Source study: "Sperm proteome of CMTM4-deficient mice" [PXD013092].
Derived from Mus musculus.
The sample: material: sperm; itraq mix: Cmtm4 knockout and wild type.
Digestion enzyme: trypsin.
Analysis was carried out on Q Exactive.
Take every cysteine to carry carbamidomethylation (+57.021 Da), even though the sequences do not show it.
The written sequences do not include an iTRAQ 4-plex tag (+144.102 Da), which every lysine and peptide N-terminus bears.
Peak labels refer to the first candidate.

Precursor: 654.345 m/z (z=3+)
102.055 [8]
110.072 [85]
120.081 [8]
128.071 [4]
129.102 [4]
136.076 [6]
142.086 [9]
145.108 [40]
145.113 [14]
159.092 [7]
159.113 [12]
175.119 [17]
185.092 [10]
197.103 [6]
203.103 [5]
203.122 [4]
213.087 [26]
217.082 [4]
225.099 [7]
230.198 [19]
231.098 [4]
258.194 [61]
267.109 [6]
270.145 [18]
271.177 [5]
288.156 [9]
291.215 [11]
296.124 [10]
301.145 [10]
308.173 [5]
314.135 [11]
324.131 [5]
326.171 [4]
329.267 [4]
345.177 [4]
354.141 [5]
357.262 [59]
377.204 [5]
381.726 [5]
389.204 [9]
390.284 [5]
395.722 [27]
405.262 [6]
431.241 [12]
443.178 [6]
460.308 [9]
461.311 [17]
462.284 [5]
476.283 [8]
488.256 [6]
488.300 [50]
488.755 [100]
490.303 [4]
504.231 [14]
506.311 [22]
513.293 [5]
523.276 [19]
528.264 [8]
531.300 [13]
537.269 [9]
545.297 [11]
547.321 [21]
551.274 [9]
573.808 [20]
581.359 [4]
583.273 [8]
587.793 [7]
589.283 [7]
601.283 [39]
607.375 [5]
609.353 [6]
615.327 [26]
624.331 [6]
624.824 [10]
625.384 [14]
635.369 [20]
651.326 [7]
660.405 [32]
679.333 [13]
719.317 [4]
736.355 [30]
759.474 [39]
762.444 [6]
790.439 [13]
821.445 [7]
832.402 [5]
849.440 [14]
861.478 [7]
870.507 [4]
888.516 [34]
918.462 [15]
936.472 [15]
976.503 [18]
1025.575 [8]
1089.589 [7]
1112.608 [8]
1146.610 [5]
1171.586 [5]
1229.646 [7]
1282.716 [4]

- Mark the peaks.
  - y1 +R, 175.119
- y4 +STL, 476.283
- y5 +A, 547.321
- y6 +I, 660.405
- y7 +V, 759.474
- y8 +E, 888.516
- y9 +H, 1025.575
- y9^2, 513.293
- y10 +S, 1112.608
- y12 +GL, 1282.716
- b1 +Y, 308.173
- b3 +GW, 551.274
- b4 +Q, 679.333
- b5 +G, 736.355
- b6 +L, 849.440
- b7 +S, 936.472
- b8^2 +H, 537.269
- b10^2 +EV, 651.326
- y2-17, 271.177
- y8-18, 870.507
- b7-18, 918.462
- b8-18^2, 528.264
- a3, 523.276
- a6, 821.445
- int(SHE), 354.141
- immonium E, 102.055
- immonium H, 110.072
- immonium Y, 136.076
- immonium W, 159.092
- cleaved tag, 145.108

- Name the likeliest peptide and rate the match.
  YGWQGLSHEVIASTLR
Posterior probability: 90%